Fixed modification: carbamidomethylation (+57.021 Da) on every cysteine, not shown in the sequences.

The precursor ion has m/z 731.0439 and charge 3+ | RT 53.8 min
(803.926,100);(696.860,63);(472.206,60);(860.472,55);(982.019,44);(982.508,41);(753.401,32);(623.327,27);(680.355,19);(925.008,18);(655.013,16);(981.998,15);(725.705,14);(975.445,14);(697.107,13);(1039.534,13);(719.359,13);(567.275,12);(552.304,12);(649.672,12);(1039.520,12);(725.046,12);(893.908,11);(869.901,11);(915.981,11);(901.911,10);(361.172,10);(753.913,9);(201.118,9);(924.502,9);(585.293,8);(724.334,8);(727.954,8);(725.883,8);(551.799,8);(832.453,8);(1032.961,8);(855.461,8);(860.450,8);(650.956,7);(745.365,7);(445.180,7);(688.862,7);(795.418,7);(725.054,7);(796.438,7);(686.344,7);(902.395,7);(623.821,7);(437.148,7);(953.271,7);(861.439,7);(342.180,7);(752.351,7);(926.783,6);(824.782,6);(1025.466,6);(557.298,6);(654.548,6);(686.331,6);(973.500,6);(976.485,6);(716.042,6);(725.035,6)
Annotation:
719.359 y6
832.453 y7
623.327 y10++
696.860 y11++
753.401 y12++
803.926 y13++
860.472 y14++
924.502 y15++
982.019 y16++
655.013 y16+++
1039.520 y17++
472.206 b4
585.293 b5
686.331 b6
551.799 b9++
680.355 b11++
795.418 y13-NH3++
915.981 y15-NH3++
973.500 y16-NH3++
567.275 b5-H2O
557.298 a5
725.046 prec-H2O+++
925.008 y15++ M+1
Top candidate: LDDQITLFRQEIDEINTK
Probability correct: 0.99
Modifications: none | Formula: C95H155N25O34 | Calculated mass: 2190.1168 Da | Error: -3.2 ppm | Source protein: Transcription regulator TrmB N-terminal domain-containing protein (NEF87_001274, A0ABY6HQY6) | Location: 771-788 | Protein's organism: Candidatus Lokiarchaeum | Observed mass: 2190.110 Da

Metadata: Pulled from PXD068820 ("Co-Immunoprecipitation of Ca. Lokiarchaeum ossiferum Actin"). Biological source: Candidatus Lokiarchaeum ossiferum. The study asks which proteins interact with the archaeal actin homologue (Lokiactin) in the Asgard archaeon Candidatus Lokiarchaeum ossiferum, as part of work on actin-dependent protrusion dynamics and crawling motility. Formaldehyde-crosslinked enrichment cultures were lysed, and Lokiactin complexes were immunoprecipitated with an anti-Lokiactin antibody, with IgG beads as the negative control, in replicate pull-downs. Recorded for this sample: material: formaldehyde-crosslinked cell lysate; treatment: anti-Lokiactin antibody pull-down; extract: immunoprecipitation, on-bead digest. Digestion of the proteins employed trypsin. The peptides were measured on timsTOF HT.